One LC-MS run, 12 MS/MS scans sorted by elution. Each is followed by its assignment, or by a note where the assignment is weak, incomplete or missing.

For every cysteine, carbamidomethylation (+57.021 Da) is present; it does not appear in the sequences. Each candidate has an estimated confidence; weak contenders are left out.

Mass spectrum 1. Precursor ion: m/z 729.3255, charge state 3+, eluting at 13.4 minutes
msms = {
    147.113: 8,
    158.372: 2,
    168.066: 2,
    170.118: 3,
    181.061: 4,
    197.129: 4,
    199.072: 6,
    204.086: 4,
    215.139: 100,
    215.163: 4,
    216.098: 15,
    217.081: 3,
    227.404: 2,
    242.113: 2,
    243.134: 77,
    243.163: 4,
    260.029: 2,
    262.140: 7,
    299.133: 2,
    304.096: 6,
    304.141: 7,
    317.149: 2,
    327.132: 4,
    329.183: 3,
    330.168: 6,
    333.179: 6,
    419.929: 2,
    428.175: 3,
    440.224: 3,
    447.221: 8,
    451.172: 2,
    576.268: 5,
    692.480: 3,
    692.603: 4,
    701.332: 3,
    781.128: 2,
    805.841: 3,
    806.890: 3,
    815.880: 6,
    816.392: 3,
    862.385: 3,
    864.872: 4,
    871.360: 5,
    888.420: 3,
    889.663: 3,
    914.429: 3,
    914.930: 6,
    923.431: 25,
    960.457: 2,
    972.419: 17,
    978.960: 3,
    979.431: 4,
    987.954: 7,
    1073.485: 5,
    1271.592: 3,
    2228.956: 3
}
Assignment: IESQTQEEVRDS[Phospho]KENADK
Probability correct: 0.95
Next best: none
Molecular formula: C84H141N26O40P; Mass error: +0.5 ppm; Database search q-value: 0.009; Taxon: Bos taurus; Observed mass: 2184.955 Da
Annotation: 147.113 (y1) | 262.140 (y2) | 333.179 (y3) | 447.221 (y4) | 576.268 (y5) | 871.360 (y7) | 864.872 (y14²⁺) | 972.419 (y16²⁺) | 243.134 (b2) | 330.168 (b3) | 805.841 (b13²⁺) | 888.420 (y8-H3PO4) | 701.332 (y12-H3PO4²⁺) | 815.880 (y14-H3PO4²⁺) | 923.431 (y16-H3PO4²⁺) | 987.954 (y17-H3PO4²⁺) | 215.139 (a2) | 199.072 (int. ES-H2O) | 216.098 (int. SQ) | 217.081 (int. ES) | 299.133 (int. SQT-H2O) | 317.149 (int. SQT)

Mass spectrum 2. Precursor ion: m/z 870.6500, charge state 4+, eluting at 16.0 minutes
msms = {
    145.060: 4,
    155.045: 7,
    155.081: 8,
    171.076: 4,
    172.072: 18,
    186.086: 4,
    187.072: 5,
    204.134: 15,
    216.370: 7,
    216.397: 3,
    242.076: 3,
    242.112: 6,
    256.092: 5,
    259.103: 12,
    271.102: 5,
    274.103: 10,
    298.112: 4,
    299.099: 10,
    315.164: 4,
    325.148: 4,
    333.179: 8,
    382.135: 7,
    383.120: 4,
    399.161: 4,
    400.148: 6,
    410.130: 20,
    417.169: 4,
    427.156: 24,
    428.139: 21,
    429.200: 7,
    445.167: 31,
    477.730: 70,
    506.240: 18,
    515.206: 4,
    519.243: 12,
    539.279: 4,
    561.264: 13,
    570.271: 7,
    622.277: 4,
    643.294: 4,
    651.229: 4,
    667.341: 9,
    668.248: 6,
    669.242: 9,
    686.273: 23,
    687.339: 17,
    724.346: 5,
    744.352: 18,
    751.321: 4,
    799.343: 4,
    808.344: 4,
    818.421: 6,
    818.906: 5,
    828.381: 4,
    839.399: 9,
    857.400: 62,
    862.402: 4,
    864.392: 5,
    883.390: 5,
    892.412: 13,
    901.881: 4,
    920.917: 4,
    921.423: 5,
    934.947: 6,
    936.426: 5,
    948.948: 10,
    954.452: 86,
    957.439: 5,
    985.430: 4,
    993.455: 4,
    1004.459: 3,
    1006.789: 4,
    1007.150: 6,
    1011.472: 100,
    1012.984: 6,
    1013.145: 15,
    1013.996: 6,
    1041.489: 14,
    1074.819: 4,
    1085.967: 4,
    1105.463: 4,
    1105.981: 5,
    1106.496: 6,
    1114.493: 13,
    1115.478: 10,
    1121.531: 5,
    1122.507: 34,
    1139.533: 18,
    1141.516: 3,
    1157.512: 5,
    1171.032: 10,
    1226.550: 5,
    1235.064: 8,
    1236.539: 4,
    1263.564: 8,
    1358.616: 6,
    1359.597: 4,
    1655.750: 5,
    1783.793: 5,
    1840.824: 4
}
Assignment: GNSGEP[Oxidation]GAP[Oxidation]GSKGDTGAKGEP[Oxidation]GP[Oxidation]TGIQGPP[Oxidation]GPAGEEGK
Probability correct: 0.40
Next best: none
Observed mass: 3478.571 Da
Annotation: 204.134 (y2) | 333.179 (y3) | 519.243 (y5) | 744.352 (y8) | 857.400 (y9) | 429.200 (y9²⁺) | 954.452 (y10) | 477.730 (y10²⁺) | 1011.472 (y11) | 506.240 (y11²⁺) | 1139.533 (y12) | 570.271 (y12²⁺) | 1141.516 (y37³⁺) | 172.072 (b2) | 259.103 (b3) | 445.167 (b5) | 686.273 (b8) | 1085.967 (b24²⁺) | 1114.493 (b25²⁺) | 1171.032 (b26²⁺) | 1235.064 (b27²⁺) | 1263.564 (b28²⁺) | 1006.789 (b34³⁺) | 315.164 (y3-H2O) | 993.455 (y11-H2O) | 1121.531 (y12-H2O) | 1122.507 (y12-NH3) | 561.264 (y12-H2O²⁺) | 155.045 (b2-NH3) | 242.076 (b3-NH3) | 298.112 (b4-H2O) | 299.099 (b4-NH3) | 427.156 (b5-H2O) | 428.139 (b5-NH3) | 669.242 (b8-NH3) | 1105.981 (b25-NH3²⁺) | 1226.550 (b27-NH3²⁺) | 417.169 (a5) | 145.060 (int. SG) | 155.081 (int. GP) | 171.076 (int. P[Oxidation]G) | 186.086 (int. QG) | 187.072 (int. GE) | 242.112 (int. P[Oxidation]GA) | 256.092 (int. SGE-H2O) | 274.103 (int. SGE) | 325.148 (int. GPP[Oxidation]G)

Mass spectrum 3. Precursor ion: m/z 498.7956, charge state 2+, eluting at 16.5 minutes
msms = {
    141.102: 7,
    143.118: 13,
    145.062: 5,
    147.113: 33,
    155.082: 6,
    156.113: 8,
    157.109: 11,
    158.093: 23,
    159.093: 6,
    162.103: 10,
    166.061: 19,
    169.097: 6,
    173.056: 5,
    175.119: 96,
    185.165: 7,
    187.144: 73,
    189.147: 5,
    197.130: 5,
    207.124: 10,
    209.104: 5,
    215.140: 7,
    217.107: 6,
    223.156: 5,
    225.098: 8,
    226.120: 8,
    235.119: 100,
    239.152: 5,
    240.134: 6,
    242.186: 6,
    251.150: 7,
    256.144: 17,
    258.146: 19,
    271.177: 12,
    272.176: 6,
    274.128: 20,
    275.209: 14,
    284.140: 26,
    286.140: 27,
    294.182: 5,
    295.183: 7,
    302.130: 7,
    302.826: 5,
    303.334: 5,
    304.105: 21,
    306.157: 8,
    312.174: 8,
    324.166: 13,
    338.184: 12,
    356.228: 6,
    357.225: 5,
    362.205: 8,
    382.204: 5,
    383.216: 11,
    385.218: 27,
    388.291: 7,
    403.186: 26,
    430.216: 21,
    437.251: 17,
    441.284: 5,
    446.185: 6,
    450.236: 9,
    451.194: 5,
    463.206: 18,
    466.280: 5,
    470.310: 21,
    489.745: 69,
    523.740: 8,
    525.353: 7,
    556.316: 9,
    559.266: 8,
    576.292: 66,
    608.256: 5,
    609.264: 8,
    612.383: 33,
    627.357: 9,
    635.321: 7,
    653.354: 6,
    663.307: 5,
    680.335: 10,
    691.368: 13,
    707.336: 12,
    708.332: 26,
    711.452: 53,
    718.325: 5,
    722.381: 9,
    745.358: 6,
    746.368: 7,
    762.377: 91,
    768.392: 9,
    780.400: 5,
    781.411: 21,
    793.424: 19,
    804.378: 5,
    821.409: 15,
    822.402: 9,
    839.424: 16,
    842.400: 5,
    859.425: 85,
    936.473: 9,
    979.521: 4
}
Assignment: DGIVSHLKK
Probability correct: 0.90
Next best: none
Molecular formula: C44H77N13O13; Mass error: +0.3 ppm; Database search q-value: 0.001; Taxon: Bos taurus; Observed mass: 995.577 Da
Annotation: 147.113 (y1) | 275.209 (y2) | 388.291 (y3) | 525.353 (y4) | 612.383 (y5) | 711.452 (y6) | 356.228 (y6²⁺) | 441.284 (y8²⁺) | 173.056 (b2) | 286.140 (b3) | 722.381 (b7) | 145.062 (a2) | 258.146 (a3)

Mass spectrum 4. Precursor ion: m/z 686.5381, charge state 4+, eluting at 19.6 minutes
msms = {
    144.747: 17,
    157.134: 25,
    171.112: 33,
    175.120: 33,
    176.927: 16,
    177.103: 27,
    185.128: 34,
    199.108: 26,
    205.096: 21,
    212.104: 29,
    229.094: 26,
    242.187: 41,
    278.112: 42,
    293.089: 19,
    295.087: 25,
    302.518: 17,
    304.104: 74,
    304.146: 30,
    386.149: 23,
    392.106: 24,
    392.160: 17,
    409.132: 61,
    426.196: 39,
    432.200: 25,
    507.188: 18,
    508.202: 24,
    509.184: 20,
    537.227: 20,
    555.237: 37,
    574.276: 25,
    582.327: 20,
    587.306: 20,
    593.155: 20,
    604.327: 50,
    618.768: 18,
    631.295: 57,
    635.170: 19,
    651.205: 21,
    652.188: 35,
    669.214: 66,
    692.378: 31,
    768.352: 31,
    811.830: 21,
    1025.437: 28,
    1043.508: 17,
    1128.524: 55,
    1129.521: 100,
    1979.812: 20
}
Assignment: FGPTCADEKDPCQPNPCHGAAPCR isolated at M+1
Probability correct: 0.90
Next best: none
Molecular formula: C111H168N36O38S4; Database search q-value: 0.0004; Taxon: Bos taurus; Observed mass: 2742.123 Da (M+1 peak)
Annotation: 175.120 (y1) | 432.200 (y3) | 574.276 (y5) | 631.295 (y6) | 768.352 (y7) | 1025.437 (y9) | 618.768 (y11²⁺) | 205.096 (b2) | 177.103 (a2)

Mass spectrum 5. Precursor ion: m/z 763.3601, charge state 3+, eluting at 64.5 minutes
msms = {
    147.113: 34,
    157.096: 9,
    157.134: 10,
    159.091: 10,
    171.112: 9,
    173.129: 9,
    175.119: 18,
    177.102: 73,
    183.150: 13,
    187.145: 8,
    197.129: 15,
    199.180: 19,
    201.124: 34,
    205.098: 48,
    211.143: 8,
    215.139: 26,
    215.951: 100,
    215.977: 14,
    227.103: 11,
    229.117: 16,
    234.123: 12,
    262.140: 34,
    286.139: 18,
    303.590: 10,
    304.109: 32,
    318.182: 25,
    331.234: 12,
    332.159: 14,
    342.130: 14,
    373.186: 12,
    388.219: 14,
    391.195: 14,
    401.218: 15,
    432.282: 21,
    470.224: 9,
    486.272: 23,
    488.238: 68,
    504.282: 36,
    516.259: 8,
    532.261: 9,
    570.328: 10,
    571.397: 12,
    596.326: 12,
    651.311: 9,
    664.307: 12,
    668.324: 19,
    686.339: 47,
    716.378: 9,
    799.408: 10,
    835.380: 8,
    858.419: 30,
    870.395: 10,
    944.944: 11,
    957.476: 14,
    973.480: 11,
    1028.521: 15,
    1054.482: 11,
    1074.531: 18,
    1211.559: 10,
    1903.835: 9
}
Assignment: GFIT[Dehydrated]MALNSCHTSSLPTPEDK
Probability correct: 0.45
Next best: GFITMALNS[Dehydrated]CHTSSLPTPEDK - 0.40
The site of the modification is ambiguous.
Observed mass: 2287.058 Da
Annotation (best match): 147.113 (y1) | 262.140 (y2) | 488.238 (y4) | 686.339 (y6) | 799.408 (y7) | 973.480 (y9) | 1074.531 (y10) | 205.098 (b2) | 318.182 (b3) | 401.218 (b4) | 532.261 (b5) | 716.378 (b7) | 470.224 (y4-H2O) | 286.139 (y5-H2O²⁺) | 668.324 (y6-H2O) | 870.395 (y16-NH3²⁺) | 177.102 (a2) | 342.130 (int. PED)

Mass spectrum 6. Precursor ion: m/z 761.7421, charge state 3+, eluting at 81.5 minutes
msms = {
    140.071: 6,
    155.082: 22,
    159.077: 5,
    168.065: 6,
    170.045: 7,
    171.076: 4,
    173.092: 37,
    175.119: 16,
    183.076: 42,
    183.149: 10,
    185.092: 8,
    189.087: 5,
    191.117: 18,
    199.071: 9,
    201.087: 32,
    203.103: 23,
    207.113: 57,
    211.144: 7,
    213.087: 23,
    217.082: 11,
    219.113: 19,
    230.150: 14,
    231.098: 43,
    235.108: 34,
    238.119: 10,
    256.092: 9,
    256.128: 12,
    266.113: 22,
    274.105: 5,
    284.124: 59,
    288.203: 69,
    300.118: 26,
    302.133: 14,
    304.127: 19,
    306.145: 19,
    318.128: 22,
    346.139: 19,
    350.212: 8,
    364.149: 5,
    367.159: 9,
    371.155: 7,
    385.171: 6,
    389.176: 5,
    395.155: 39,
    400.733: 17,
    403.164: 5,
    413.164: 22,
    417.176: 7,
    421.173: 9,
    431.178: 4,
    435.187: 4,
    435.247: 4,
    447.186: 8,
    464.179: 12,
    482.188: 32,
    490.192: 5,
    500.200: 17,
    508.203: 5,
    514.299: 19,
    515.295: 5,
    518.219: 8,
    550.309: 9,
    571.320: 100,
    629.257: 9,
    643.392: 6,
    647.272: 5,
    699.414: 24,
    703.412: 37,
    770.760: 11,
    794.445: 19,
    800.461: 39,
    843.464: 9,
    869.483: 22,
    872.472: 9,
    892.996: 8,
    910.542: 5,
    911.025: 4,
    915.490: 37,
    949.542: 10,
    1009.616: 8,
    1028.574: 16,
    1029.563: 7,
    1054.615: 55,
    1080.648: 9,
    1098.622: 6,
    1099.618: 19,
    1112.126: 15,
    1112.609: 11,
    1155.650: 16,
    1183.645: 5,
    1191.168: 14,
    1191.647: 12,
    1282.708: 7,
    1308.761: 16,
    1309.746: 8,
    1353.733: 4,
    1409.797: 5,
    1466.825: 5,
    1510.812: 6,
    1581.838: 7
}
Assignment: no confident match
Observed mass: 2282.204 Da

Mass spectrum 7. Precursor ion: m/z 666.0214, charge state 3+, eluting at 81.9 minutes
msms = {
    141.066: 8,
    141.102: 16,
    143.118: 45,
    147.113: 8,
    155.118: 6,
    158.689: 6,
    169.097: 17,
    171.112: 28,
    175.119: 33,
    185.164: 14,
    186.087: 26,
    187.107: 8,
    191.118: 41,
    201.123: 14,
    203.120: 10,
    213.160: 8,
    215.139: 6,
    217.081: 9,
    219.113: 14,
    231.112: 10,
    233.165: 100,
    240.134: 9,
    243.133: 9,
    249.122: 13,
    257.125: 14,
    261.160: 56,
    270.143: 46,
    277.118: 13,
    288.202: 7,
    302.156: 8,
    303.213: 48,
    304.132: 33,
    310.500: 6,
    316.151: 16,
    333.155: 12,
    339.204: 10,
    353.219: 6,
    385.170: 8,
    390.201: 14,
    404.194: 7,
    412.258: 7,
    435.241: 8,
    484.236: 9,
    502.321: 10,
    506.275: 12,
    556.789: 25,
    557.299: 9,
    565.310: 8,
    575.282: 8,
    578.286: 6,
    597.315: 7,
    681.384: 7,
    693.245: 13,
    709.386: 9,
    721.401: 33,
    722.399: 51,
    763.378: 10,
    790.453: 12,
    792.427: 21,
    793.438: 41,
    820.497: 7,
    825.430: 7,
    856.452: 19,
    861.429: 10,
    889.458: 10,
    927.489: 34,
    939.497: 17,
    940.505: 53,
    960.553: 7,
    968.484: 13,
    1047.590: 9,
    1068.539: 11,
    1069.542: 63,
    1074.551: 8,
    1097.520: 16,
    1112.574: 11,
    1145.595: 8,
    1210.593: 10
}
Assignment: LGLSVSEVIEGYEIACKK isolated at M+1
Probability correct: 0.90
Next best: none
Molecular formula: C88H147N21O29S; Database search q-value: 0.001; Observed mass: 1995.042 Da (M+1 peak)
Annotation: 147.113 (y1) | 435.241 (y3) | 506.275 (y4) | 968.484 (y8) | 1097.520 (y9) | 1210.593 (y10) | 763.378 (y13²⁺) | 171.112 (b2) | 353.219 (b4-H2O) | 143.118 (a2)

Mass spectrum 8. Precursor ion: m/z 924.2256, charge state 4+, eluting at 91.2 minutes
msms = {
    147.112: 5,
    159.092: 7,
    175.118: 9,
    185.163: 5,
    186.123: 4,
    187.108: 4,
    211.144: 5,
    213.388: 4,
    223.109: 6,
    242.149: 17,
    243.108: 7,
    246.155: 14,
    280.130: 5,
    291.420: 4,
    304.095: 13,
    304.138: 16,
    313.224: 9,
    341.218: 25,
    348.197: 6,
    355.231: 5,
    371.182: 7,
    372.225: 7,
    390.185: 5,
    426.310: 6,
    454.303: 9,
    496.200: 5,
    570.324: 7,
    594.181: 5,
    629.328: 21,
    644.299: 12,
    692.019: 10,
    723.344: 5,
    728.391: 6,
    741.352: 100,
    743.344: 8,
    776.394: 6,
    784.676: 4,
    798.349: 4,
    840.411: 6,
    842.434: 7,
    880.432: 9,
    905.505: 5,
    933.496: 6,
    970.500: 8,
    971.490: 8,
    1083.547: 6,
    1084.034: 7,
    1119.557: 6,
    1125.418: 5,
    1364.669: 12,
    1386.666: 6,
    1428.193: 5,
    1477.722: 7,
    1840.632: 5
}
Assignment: AGLVIPQESLERPIHLACTASIFDAYVPPEGDAR isolated at M+1
Probability correct: 0.60
Next best: none
Observed mass: 3692.873 Da (M+1 peak)
Annotation: 175.118 (y1) | 246.155 (y2) | 644.299 (y6) | 741.352 (y7) | 371.182 (y7²⁺) | 840.411 (y8) | 242.149 (b3) | 341.218 (b4) | 454.303 (b5) | 723.344 (y7-H2O) | 313.224 (a4) | 426.310 (a5) | 211.144 (int. IP) | 496.200 (int. PPEGD)

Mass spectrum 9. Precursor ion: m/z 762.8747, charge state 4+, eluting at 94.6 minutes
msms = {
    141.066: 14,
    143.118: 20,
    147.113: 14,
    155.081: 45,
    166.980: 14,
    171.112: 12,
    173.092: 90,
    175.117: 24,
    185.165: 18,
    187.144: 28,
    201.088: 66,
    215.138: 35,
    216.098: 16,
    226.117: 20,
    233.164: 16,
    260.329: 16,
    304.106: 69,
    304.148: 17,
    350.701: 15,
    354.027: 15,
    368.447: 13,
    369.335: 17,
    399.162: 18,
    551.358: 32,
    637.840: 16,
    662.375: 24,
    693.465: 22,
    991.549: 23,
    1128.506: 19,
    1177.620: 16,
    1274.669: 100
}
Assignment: AEGNGNMHITLCDFIVPWDTLSATQKK isolated at M+2
Probability correct: 0.50
Next best: AEGN[Deamidated]GNMHITLCDFIVPWDTLSATQKK isolated at M+1 - 0.10
A deamidated peptide is hard to tell from a heavier isotope of the unmodified one.
Observed mass: 3047.470 Da (M+2 peak)
Annotation (best match): 147.113 (y1) | 662.375 (y6) | 991.549 (y9) | 1177.620 (y10) | 1274.669 (y11) | 637.840 (y11²⁺) | 201.088 (b2) | 173.092 (a2) | 187.144 (int. IT-CO) | 215.138 (int. IT)

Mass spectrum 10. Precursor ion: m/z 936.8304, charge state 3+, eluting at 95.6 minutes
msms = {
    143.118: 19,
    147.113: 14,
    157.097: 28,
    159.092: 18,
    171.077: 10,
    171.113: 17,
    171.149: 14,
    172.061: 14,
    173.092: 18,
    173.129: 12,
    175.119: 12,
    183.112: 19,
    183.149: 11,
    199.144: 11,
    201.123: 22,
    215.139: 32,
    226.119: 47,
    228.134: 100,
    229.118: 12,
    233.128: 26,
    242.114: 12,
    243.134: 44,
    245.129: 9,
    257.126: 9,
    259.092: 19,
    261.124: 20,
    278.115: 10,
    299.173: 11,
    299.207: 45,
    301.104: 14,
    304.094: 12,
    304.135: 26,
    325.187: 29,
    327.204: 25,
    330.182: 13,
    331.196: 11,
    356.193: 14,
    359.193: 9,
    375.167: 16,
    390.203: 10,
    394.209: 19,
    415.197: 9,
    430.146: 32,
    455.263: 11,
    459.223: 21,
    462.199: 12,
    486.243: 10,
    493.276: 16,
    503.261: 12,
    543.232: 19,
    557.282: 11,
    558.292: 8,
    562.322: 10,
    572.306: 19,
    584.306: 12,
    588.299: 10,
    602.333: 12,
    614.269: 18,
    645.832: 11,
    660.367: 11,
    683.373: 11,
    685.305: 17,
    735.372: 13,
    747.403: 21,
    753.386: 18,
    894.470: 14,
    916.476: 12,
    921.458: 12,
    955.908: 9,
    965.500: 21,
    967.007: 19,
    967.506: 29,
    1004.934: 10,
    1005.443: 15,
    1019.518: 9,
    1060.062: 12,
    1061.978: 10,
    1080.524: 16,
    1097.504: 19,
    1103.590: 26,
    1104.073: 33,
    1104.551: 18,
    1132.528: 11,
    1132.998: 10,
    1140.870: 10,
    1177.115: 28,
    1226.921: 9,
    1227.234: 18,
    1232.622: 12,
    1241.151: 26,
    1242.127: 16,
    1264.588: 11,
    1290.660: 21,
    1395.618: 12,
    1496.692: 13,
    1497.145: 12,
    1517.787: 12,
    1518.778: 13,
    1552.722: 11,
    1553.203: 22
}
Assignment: VGAVQFSSVPRLEFPLDAFSTQQGVK isolated at M+1
Probability correct: 0.99
Next best: none
Molecular formula: C128H199N33O38; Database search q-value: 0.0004; Taxon: Bos taurus; Observed mass: 2807.469 Da (M+1 peak)
Annotation: 147.113 (y1) | 660.367 (y6) | 747.403 (y7) | 894.470 (y8) | 965.500 (y9) | 1080.524 (y10) | 1290.660 (y12) | 645.832 (y12²⁺) | 967.007 (y17²⁺) | 1060.062 (y19²⁺) | 1103.590 (y20²⁺) | 1177.115 (y21²⁺) | 1241.151 (y22²⁺) | 157.097 (b2) | 228.134 (b3) | 327.204 (b4) | 455.263 (b5) | 602.333 (b6) | 1517.787 (b14) | 588.299 (y11-H2O²⁺) | 1232.622 (y22-NH3²⁺) | 299.207 (a4) | 299.173 (int. AVQ) | 356.193 (int. GAVQ) | 390.203 (int. LEF) | 415.197 (int. TQQG) | 967.506 (y17²⁺ isotope) | 1518.778 (b14 isotope)

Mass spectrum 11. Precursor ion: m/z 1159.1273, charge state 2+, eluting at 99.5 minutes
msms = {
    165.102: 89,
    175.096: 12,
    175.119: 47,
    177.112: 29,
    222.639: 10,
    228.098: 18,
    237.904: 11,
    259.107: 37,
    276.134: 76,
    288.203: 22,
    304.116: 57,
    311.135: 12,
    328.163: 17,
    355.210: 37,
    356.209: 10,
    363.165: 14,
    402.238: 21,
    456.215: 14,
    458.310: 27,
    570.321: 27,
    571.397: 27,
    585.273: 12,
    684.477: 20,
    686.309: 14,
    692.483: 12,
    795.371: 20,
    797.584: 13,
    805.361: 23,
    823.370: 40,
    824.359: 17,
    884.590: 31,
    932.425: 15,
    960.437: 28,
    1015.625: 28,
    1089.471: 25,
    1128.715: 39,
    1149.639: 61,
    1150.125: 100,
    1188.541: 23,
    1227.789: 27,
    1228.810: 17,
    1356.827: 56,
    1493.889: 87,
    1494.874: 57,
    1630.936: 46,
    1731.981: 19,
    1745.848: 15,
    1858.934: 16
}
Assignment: EQAQQTHHEVLMSLILGLLR isolated at M+1
Probability correct: 0.99
Next best: none
Molecular formula: C101H170N30O30S; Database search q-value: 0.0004; Observed mass: 2316.240 Da (M+1 peak)
Annotation: 175.119 (y1) | 288.203 (y2) | 458.310 (y4) | 571.397 (y5) | 684.477 (y6) | 884.590 (y8) | 1015.625 (y9) | 1128.715 (y10) | 1227.789 (y11) | 1356.827 (y12) | 1493.889 (y13) | 1630.936 (y14) | 1731.981 (y15) | 585.273 (b5) | 686.309 (b6) | 823.370 (b7) | 960.437 (b8) | 1089.471 (b9) | 1188.541 (b10) | 1745.848 (b15) | 1858.934 (b16) | 311.135 (b3-H2O) | 805.361 (b7-H2O) | 795.371 (a7) | 1149.639 (precursor-H2O²⁺) | 1150.125 (precursor-NH3²⁺) | 328.163 (int. QAQ)

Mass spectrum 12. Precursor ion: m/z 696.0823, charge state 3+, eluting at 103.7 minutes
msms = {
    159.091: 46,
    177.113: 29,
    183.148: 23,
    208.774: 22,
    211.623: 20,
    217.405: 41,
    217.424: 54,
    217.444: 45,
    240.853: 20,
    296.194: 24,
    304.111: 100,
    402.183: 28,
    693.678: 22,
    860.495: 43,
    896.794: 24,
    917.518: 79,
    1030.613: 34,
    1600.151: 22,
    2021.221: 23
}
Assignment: not identified
Observed mass: 2085.225 Da

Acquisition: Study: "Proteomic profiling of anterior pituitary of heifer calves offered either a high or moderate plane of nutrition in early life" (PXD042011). Sample origin: Bos taurus. The sample: material: anterior pituitary; time: 21 weeks of age. Peptides were produced with trypsin as the protease. The mass spectrometer used was Q Exactive HF, with HCD as the fragmentation method.